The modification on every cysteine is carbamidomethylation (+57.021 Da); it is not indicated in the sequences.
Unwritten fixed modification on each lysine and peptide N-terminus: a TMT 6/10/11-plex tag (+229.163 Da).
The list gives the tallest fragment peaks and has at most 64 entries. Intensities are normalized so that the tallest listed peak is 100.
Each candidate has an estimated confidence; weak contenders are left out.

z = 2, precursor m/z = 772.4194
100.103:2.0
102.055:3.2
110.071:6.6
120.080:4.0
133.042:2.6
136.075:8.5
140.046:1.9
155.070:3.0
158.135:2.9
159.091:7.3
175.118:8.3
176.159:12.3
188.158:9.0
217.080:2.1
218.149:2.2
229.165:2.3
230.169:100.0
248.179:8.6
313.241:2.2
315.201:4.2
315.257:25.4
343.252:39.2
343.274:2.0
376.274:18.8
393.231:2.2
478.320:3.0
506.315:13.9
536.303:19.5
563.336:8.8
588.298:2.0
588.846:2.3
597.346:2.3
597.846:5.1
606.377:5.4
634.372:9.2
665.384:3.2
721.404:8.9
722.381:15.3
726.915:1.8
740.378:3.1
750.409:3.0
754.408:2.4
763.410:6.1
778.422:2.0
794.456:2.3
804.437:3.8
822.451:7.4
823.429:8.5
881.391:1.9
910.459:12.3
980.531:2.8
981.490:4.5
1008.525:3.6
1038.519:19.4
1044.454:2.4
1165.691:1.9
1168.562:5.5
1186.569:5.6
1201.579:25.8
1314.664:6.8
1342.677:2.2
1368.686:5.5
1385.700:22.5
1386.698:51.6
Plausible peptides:
1. LYGASTWCK - 99%
PTMs: only the fixed ones
Chemical formula: C65[13C]8H112N14[15N]2O18S
Mass error: -1.8 ppm
Matched intensity: 65%
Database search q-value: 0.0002
From protein: F5/8 type C domain-containing protein (NEMVEDRAFT_v1g66064, A7RN56)
Taxon: Nematostella vectensis
Residues the ladder does not order: none
Fragment annotation: intact tag = 230.169; b1 = 343.252; y8 = 1201.579; a1 = 315.257; y2 = 536.303; y7 = 1038.519; y1 = 376.274; y3 = 722.381; b2 = 506.315; y5 = 910.459; b4 = 634.372; b5 = 721.404; b3 = 563.336; Y immonium = 136.075; y4 = 823.429; b6 = 822.451; W immonium = 159.091; p-H2O++ = 763.410; b8 = 1168.562; a4 = 606.377; y6 = 981.490; b6-H2O = 804.437; b7 = 1008.525; a2 = 478.320; a7 = 980.531; C(cam) immonium = 133.042; a6 = 794.456

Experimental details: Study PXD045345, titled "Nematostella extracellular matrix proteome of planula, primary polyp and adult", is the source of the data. Sample source (organism): Nematostella vectensis. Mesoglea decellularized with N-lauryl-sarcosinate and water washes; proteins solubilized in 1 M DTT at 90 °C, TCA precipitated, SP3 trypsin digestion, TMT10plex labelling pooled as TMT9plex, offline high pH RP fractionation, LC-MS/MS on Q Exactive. For digestion, trypsin was used. Instrument = Q Exactive.